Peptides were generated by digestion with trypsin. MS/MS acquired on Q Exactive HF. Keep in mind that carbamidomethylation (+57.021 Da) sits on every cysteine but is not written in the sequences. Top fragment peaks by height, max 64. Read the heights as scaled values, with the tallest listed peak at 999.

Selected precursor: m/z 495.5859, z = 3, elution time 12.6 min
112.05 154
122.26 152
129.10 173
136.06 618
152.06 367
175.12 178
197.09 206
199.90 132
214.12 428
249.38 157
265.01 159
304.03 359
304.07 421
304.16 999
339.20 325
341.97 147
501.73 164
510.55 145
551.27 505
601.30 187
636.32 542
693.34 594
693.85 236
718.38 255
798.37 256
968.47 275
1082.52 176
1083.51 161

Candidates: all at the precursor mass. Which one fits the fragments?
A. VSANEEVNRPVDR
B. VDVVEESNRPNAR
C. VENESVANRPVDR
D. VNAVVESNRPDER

D
Count the b and y ions that match: 2 for A, 2 for B, 2 for C and 7 for D.

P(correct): 0.99
What each peak is:
175.12 → y1
197.09 → b2-NH3
214.12 → b2
304.16 → y2
501.73 → y8++
551.27 → y9++
636.32 → y11++
693.34 → y12++
1083.51 → y9-H2O